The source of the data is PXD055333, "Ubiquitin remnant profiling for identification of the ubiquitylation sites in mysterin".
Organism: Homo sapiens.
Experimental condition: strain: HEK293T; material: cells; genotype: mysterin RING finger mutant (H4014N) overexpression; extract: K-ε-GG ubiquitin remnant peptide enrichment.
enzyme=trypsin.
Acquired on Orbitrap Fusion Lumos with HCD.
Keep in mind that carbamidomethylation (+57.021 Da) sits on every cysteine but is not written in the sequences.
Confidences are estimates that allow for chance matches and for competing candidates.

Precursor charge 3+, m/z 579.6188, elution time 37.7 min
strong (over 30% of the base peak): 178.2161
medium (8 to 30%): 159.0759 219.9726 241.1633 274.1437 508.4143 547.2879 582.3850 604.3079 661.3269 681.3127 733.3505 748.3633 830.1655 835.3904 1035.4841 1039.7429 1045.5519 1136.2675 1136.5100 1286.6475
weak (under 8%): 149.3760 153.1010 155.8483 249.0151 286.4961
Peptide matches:
1) SAISK[GG]TAESSGGPSTSR, 99%
Calculated monoisotopic mass: 1735.8337 Da; Precursor error: +0.5 ppm; Explained intensity: 47%; Bonds covered: 9 of 16; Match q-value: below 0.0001; Species: Homo sapiens; Residues whose order the peaks leave open: S1-A2, S4-K5, A7-E8, P13-R17
Fragment assignments:
547.2879 → y5
274.1437 → y5(2+)
604.3079 → y6
661.3269 → y7
748.3633 → y8
835.3904 → y9
1035.4841 → y11
1136.5100 → y12
733.3505 → y14(2+)
159.0759 → b2
681.3127 → y13-NH3(2+)